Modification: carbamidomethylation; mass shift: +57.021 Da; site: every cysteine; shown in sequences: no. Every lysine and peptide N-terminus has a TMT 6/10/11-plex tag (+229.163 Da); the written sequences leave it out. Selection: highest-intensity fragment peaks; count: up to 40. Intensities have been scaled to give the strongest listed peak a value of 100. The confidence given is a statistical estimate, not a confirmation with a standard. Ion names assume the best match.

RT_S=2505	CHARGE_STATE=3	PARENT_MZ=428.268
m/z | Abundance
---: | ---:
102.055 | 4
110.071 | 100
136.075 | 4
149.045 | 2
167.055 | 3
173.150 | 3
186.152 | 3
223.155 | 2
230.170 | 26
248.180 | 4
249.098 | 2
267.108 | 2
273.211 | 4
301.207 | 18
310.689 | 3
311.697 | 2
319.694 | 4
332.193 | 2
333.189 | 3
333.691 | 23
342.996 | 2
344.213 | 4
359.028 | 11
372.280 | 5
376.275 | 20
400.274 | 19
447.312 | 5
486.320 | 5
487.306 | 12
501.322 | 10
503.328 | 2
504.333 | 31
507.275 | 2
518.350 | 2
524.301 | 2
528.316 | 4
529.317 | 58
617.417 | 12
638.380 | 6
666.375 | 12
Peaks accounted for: immonium E at 102.055, immonium H at 110.071, cleaved tag at 230.170, internal-EH-H2O at 249.098, internal-EH at 267.108, a1 at 273.211, b1 at 301.207, b4^2 at 333.691, a2 at 372.280, y1 at 376.275, b2 at 400.274, y2-H2O at 486.320, y2-NH3 at 487.306, a3 at 501.322, y2 at 504.333, b3 at 529.317, y3 at 617.417, a4 at 638.380, b4 at 666.375
Putative peptide: AVEHIQK 99%
Theoretical neutral mass: 1281.7811 Da
Intensity explained: 84%
Bonds covered: 6 of 6
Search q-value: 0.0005
From protein: Apolipoprotein A-IV (APOA4, Q32PJ2)
Protein's organism: Bos taurus
Observed mass: 1281.782 Da

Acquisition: The sample originates from Bos taurus. The sample: strain: Holstein; material: blood plasma. The digestion used trypsin. The instrument used was Q Exactive Plus.